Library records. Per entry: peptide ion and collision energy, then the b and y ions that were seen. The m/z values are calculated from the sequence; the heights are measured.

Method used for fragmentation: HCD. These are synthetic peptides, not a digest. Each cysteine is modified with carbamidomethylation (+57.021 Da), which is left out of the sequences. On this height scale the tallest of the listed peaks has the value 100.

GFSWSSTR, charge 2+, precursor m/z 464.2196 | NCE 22
175.119 2 y1
205.097 42 b2
276.167 3 y2
292.129 20 b3
318.659 5 y5^2+
362.175 25 y6^2+
363.199 14 y3
435.709 4 y7^2+
450.231 79 y4
478.208 2 b4
565.241 2 b5
636.310 42 y5
723.342 100 y6

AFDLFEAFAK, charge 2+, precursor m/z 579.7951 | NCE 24
147.113 6 y1
218.150 5 y2
219.113 37 b2
334.140 45 b3
436.255 12 y4
447.224 10 b4
544.277 6 y9^2+
565.298 16 y5
712.366 64 y6
825.451 26 y7
940.477 100 y8

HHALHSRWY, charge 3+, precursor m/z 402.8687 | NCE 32
138.066 9 b2^2+
182.081 34 y1
275.125 100 b2
346.162 37 b3
368.160 6 y2
374.680 28 y5^2+
459.246 38 b4
524.262 10 y3
535.270 19 y8^2+
611.294 97 y4
748.353 39 y5
861.437 22 y6
932.474 21 y7